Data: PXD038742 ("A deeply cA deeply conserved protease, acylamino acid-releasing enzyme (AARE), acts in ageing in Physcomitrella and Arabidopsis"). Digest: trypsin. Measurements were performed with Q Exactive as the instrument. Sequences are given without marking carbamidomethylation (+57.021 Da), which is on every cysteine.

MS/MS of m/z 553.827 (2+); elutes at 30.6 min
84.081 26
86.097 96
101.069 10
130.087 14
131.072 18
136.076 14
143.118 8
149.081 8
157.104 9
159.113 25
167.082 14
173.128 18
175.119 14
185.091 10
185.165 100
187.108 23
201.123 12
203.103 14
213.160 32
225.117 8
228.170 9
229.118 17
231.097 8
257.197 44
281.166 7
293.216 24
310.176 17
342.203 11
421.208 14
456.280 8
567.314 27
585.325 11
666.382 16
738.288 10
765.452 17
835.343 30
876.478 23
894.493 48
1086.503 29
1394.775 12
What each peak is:
y2+ +YK 310.18
y4+ +KE 567.31
y5+ +V 666.38
y6+ +V 765.45
y7+ +E 894.49
b2+ +LV 213.16
b3+ +E 342.20
y1-NH3+ 130.09
y3-H2O+ 421.21
y7-H2O+ 876.48
a2+ 185.17
int VE-CO 201.12
int VK 228.17
int VE 229.12
int EVVK 456.28
immonium K-NH3 84.08
immonium L/I 86.10
immonium Y 136.08
Call: LVEVVKEYK
Conf.: near certain
Modified residues: none | Formula: C52H87N11O15 | Theoretical neutral mass: 1105.6383 Da | Matched intensity: 59% | Measured neutral mass: 1105.639 Da